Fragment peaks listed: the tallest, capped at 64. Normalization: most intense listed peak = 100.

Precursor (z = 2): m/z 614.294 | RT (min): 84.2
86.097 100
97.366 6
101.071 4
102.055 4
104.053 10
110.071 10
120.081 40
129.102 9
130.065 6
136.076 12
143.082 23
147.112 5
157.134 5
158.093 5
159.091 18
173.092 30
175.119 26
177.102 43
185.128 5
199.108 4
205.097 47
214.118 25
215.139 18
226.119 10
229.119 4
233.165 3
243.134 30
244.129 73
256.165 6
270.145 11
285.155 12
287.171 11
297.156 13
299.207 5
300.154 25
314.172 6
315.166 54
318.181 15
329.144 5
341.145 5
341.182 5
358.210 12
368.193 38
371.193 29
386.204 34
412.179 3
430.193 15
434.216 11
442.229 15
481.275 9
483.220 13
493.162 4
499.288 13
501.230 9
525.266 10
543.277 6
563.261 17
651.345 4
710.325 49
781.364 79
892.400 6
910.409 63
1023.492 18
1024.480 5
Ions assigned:
  86.097 L/I immonium
  101.071 Q immonium
  102.055 E immonium
  104.053 M immonium
  120.081 F immonium
  158.093 y1-17
  175.119 y1
  177.102 a2
  205.097 b2
  215.139 internal LE-28
  243.134 internal LE
  314.172 internal LEA
  318.181 b3
  434.216 y3
  563.261 y4
  710.325 y5
  781.364 y6
  892.400 y7-18
  910.409 y7
  1023.492 y8
Match: GFLEAFEQMR
Match probability: 99%
Not ruled out: none
Elemental formula: C55H82N14O16S; Calculated mass: 1226.5754 Da; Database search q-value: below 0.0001; Organism: Paracoccus denitrificans; Stretches of unproven order: G1-F2, Q8-M9

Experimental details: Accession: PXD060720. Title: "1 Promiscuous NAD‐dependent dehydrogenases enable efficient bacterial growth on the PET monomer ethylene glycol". organism=Paracoccus denitrificans SD1. Recorded for this sample: material: cells. Digestion was done with trypsin. Run on Orbitrap Exploris 480, fragmented with HCD.